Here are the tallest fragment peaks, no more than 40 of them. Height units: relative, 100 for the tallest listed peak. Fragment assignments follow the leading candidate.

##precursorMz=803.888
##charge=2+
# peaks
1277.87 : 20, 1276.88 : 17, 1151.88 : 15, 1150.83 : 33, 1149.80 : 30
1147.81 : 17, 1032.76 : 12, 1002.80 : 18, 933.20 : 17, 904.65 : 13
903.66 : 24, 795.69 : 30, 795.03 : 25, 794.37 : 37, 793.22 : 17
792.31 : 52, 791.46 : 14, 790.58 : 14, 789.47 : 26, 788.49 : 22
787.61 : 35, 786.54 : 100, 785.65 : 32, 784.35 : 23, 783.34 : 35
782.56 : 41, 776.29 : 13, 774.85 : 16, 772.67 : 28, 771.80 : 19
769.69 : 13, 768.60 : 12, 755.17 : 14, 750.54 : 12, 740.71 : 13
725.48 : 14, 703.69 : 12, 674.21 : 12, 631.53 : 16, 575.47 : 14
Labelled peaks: {"y5": 575.47, "y8 +TQV": 903.66, "y9 +V": 1002.80, "y10 +M[+15.9949]": 1149.80, "b10": 1032.76, "b11 +D": 1147.81, "b12 +E": 1276.88, "parent-H2O(2+)": 795.03, "y8+i": 904.65}
Top hit: GEASIM[+15.9949]VTQVDEPSK (0.99)
Calculated monoisotopic mass: 1605.7556 Da
Bond coverage: 6 of 14
Protein: mannose-1-phosphate guanylyltransferase (SELMODRAFT_168373, D8R6R6)
Protein's organism: Selaginella moellendorffii
Order taken from the database: G1-I5, T8-V10, P13-K15

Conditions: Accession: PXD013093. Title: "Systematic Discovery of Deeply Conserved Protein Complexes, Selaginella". Biological source: Selaginella moellendorffii. Experimental condition: run type: fraction series; material: green tissue; extract: native protein extract, size exclusion chromatography; fraction: SEC fraction 20. Proteolysis was carried out with trypsin. Note that the instrument was Orbitrap Fusion Lumos. Expect fragment mass errors of up to 0.5 m/z.